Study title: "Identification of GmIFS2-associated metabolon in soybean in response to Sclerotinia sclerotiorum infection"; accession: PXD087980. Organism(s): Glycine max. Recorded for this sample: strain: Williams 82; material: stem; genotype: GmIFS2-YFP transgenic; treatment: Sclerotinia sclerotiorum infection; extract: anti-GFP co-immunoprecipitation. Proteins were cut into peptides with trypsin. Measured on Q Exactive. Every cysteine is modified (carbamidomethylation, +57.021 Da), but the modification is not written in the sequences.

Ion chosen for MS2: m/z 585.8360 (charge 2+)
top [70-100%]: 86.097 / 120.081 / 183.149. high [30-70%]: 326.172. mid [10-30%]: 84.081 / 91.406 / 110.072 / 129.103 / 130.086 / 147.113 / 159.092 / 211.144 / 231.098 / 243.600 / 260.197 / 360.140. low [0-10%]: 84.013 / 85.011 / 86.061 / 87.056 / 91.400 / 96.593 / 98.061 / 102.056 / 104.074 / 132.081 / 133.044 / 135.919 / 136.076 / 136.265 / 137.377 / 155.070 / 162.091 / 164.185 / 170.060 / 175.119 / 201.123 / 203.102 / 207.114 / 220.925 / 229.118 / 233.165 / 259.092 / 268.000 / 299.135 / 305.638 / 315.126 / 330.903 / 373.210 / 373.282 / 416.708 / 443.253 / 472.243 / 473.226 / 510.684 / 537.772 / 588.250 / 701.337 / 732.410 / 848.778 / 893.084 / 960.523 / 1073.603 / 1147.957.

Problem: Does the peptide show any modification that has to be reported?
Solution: Negative.

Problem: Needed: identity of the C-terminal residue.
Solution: K = lysine.

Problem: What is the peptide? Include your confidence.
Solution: PLDLTEELLK, very high

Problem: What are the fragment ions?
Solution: 147.113 y1; 260.197 y2; 373.282 y3; 732.410 y6; 960.523 y8; 1073.603 y9; 211.144 b2; 326.172 b3; 129.103 y1-H2O; 130.086 y1-NH3; 183.149 a2; 201.123 int. LD-CO; 203.102 int. TE-CO; 229.118 int. LD; 231.098 int. TE; 259.092 int. EE; 360.140 int. TEE; 443.253 int. LDLT; 473.226 int. LTEE; 84.081 immonium K-NH3; 86.097 immonium L/I; 102.056 immonium E

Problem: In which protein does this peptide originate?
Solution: 2-hydroxyisoflavanone synthase (IFS2, Q9SWR5), residues 172 to 181 (shared; other genes: 4).